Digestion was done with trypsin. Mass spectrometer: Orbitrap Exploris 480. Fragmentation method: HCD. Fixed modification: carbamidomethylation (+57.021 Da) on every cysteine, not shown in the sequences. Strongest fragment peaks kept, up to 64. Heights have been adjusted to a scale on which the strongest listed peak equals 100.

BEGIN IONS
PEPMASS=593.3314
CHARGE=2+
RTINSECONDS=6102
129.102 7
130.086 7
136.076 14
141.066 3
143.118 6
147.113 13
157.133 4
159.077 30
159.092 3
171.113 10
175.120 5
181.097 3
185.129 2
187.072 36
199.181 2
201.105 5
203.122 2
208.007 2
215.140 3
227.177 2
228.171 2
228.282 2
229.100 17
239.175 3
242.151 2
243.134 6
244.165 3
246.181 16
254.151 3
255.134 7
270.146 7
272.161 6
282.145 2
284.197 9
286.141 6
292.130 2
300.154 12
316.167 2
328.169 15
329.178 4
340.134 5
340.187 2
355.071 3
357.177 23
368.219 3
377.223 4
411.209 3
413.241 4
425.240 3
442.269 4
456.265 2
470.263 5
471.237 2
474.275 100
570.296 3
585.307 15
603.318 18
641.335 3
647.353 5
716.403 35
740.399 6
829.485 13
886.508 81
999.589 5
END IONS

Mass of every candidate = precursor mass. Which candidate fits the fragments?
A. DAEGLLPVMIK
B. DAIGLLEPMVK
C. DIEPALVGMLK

DAIGLLEPMVK, listed as B.

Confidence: 99%
Matched peaks: 129.102 y(1)-H2O | 130.086 y(1)-NH3 | 143.118 int(IG-CO) | 147.113 y(1) | 157.133 int(AI-CO) | 159.077 a(2) | 171.113 int(IG) | 185.129 int(AI) | 187.072 b(2) | 199.181 int(LL-CO) | 201.105 int(PM-CO) | 215.140 int(LE-CO) | 227.177 int(LL) | 228.171 y(2)-H2O | 229.100 int(PM) | 242.151 int(AIG) | 243.134 int(LE) | 246.181 y(2) | 272.161 a(3) | 282.145 b(3)-H2O | 284.197 int(IGL) | 300.154 b(3) | 328.169 int(PMV) | 340.187 int(LEP) | 357.177 b(4) | 377.223 y(3) | 413.241 int(GLLE) | 442.269 a(5) | 456.265 y(4)-H2O | 470.263 b(5) | 474.275 y(4) | 585.307 y(5)-H2O | 603.318 y(5) | 716.403 y(6) | 829.485 y(7) | 886.508 y(8) | 999.589 y(9)